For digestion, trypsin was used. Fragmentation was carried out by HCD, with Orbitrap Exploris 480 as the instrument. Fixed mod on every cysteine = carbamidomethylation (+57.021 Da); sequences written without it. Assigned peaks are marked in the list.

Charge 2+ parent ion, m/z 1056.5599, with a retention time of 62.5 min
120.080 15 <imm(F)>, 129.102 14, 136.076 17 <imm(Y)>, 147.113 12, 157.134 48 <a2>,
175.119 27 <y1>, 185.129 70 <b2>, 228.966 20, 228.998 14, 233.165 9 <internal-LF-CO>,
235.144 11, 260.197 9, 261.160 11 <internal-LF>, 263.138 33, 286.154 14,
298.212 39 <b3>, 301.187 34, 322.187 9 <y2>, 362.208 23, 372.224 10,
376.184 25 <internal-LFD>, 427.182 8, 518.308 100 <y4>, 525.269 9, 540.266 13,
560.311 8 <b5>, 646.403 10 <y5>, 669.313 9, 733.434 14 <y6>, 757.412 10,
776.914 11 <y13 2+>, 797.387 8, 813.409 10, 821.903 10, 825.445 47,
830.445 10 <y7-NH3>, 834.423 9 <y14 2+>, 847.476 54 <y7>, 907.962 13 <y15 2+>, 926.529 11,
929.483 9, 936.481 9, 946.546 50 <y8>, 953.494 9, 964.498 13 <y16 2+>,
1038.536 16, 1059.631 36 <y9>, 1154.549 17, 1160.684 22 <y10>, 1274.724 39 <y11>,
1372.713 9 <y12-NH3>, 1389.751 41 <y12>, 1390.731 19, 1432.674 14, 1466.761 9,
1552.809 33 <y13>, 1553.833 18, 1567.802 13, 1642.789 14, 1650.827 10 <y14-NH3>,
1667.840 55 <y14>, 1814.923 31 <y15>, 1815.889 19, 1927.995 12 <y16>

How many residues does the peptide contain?
The peptide is 18 residues long.

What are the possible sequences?
AILFDYDNTLVNSKPVFR
Estimated probability: 99%

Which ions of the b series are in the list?
b2, b3 and b5.

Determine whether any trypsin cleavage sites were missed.
There are none.

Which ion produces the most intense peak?
Peak m/z 518.308 -> y4: the last 4 residues (PVFR), charge 1+.